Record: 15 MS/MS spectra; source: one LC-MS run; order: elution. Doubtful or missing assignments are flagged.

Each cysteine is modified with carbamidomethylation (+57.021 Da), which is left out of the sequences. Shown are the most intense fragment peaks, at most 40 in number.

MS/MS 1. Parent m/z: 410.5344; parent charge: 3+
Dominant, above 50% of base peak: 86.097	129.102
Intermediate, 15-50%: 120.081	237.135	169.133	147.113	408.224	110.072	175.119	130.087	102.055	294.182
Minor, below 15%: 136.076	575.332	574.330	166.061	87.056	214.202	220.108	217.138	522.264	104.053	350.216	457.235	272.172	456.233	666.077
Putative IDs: {"VHIGDNGEGGFK": "almost certain"}
Interpreted peaks: 86.097 imm L/I | 129.102 y1-18 | 120.081 imm F | 237.135 b2 | 147.113 y1 | 408.224 y4 | 110.072 imm H | 130.087 y1-17 | 102.055 imm E | 294.182 y2 | 87.056 imm N | 522.264 b5 | 350.216 b3

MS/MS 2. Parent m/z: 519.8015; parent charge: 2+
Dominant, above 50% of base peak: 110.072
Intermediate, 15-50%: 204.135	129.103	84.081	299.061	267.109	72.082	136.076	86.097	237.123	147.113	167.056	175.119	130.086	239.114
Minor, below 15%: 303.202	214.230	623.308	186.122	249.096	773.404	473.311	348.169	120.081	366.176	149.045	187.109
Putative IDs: {"HEVTVGLVGK": "almost certain"}
Interpreted peaks: 110.072 imm H | 204.135 y2 | 129.103 y1-18 | 84.081 imm K-17 | 267.109 b2 | 72.082 imm V | 86.097 imm L/I | 147.113 y1 | 130.086 y1-17 | 239.114 a2 | 303.202 y3 | 623.308 b6 | 186.122 y2-18 | 249.096 b2-18 | 473.311 y5 | 348.169 b3-18 | 366.176 b3 | 187.109 y2-17

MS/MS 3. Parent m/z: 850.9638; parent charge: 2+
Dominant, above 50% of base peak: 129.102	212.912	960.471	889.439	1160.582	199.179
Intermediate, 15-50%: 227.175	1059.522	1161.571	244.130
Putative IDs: {"LLADKTVAGLEANTER": "highly likely"}
Interpreted peaks: 960.471 y9 | 889.439 y8 | 1160.582 y11 | 199.179 a2 | 227.175 b2 | 1059.522 y10 | 244.130 internal-DK

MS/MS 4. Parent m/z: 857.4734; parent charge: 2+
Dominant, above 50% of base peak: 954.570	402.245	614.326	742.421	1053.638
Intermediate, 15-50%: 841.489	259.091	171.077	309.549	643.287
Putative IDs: {"STEETLVLVKPDGVAR": "highly likely"}
Interpreted peaks: 954.570 y9 | 402.245 y4 | 614.326 y6 | 742.421 y7 | 1053.638 y10 | 841.489 y8 | 259.091 internal-EE | 171.077 b2-18 | 643.287 b6-18

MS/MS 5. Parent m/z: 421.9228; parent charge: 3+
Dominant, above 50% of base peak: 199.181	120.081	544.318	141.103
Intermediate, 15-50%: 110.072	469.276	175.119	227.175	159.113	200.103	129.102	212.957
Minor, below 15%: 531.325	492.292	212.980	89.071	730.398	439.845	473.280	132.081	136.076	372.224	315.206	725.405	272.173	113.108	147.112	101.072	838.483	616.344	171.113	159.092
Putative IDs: {"LIAQLGHSVLGR": "highly likely"}
Interpreted peaks: 199.181 a2 | 110.072 imm H | 175.119 y1 | 227.175 b2 | 531.325 y5 | 725.405 y7 | 101.072 imm Q | 838.483 y8

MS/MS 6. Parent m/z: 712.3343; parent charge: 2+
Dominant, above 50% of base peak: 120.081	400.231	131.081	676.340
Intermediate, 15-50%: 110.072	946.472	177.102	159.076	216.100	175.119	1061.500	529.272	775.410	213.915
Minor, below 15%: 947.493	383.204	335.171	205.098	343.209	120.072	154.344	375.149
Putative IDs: {"SAGFDGNVFEGPAR": "almost certain"}
Interpreted peaks: 120.081 imm F | 400.231 y4 | 131.081 a2 | 676.340 y6 | 946.472 y9 | 177.102 internal-GF-28 | 159.076 b2 | 216.100 b3 | 175.119 y1 | 1061.500 y10 | 529.272 y5 | 775.410 y7 | 383.204 y4-17 | 205.098 internal-GF | 343.209 y3

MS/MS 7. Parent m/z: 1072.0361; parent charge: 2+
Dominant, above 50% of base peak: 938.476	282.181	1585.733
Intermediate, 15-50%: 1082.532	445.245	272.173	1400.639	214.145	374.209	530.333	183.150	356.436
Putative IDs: {"YPLALGQGNFGSPGNQGAAAPR": "highly likely"}
Interpreted peaks: 938.476 y10 | 282.181 internal-PLA | 1585.733 y17 | 1082.532 y12 | 445.245 b4 | 272.173 y2 | 1400.639 y15 | 374.209 b3

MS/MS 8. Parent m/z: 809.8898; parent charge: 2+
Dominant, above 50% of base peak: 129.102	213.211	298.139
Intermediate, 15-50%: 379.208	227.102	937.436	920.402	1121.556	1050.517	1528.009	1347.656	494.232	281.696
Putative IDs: {"GVDPEAIQTVDDFGR": "highly likely"}
Interpreted peaks: 129.102 a2 | 298.139 internal-PEA | 379.208 y3 | 227.102 internal-PE | 937.436 y8 | 920.402 y8-17 | 1121.556 y10 | 1050.517 y9 | 1347.656 y12 | 494.232 y4

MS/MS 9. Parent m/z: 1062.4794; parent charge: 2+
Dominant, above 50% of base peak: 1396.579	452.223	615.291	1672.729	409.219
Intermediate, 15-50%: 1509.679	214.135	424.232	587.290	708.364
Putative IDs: {"SGVAHYLAEDEEDALDYAR": "highly likely"}
Interpreted peaks: 1396.579 y12 | 452.223 b5 | 615.291 b6 | 1672.729 y14 | 409.219 y3 | 1509.679 y13 | 424.232 a5 | 587.290 a6 | 708.364 y6

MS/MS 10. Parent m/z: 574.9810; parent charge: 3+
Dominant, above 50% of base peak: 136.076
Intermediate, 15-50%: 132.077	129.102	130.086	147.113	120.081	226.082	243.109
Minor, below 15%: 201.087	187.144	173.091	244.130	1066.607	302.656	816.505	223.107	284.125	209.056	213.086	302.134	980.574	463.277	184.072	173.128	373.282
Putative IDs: {"NQAETLSYSIDKLIK": "highly likely"}
Interpreted peaks: 136.076 imm Y | 129.102 y1-18 | 130.086 y1-17 | 147.113 y1 | 226.082 b2-17 | 243.109 b2 | 201.087 internal-AE | 187.144 y3^2 | 173.091 internal-AE-28 | 244.130 internal-DK | 1066.607 y9 | 284.125 internal-AET-18 | 302.134 internal-AET | 373.282 y3

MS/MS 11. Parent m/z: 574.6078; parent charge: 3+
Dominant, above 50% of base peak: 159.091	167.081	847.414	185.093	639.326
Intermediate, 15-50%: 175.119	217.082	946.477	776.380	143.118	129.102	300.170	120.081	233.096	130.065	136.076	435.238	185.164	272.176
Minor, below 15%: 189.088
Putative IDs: {"EMSEWLVAHGFPYR": "highly likely"}
Interpreted peaks: 159.091 imm W | 847.414 y7 | 639.326 y5 | 175.119 y1 | 217.082 internal-SE | 946.477 y8 | 776.380 y6 | 300.170 internal-WL | 120.081 imm F | 233.096 a2 | 136.076 imm Y | 435.238 y3 | 272.176 internal-WL-28 | 189.088 internal-SE-28

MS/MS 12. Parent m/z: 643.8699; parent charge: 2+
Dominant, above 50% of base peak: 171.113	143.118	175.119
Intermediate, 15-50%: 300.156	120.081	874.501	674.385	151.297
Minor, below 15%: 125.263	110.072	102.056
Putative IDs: {"LGEITVIADSLR": "highly likely"}
Interpreted peaks: 171.113 b2 | 143.118 a2 | 175.119 y1 | 300.156 b3 | 874.501 y8 | 674.385 y6 | 102.056 imm E

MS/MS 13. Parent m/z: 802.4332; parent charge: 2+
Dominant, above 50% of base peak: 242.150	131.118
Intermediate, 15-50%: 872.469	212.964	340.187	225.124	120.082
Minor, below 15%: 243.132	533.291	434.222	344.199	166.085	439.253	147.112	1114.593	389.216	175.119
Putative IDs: {"IQFTIEPLEVTADK": "almost certain"}
Interpreted peaks: 242.150 b2 | 872.469 y8 | 340.187 internal-IEP | 225.124 b2-17 | 120.082 imm F | 243.132 internal-IE | 533.291 y5 | 434.222 y4 | 439.253 internal-PLEV | 147.112 y1 | 1114.593 y10 | 389.216 b3

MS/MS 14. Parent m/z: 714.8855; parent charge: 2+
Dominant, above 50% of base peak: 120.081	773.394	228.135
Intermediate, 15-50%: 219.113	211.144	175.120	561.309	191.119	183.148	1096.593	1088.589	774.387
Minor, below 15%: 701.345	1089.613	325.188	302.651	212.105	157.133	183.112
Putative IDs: {"FANPLLPDTVWR": "highly likely"}
Interpreted peaks: 120.081 imm F | 773.394 y6 | 219.113 b2 | 211.144 internal-PL | 175.120 y1 | 561.309 y4 | 191.119 a2 | 183.148 internal-PL-28 | 1096.593 y9 | 325.188 internal-NPL | 212.105 internal-NP

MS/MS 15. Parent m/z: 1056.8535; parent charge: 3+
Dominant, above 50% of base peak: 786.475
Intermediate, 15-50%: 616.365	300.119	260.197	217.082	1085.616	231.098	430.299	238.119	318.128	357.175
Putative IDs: {"SETEYPAAAETSTEPASLTFADLGLGEAVLK": "about even"}
Interpreted peaks: 786.475 y8 | 616.365 y6 | 300.119 b3-18 | 260.197 y2 | 217.082 b2 | 1085.616 y11 | 231.098 internal-ET | 430.299 y4 | 318.128 b3 | 357.175 internal-ADLG

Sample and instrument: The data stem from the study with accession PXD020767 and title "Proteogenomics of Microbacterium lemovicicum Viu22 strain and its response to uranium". Sampled organism(s): Microbacterium sp. LEw-1055. Shotgun proteomics of the bacterium Microbacterium lemovicicum Viu22 exposed to 10 µM uranyl nitrate versus an untreated control, sampled at 30 min, 4 h and 24 h. Proteins were identified against a database derived from the strain's complete genome. Conditions of this sample: strain: Viu22. The digest was prepared with trypsin. Source instrument: Q Exactive HF.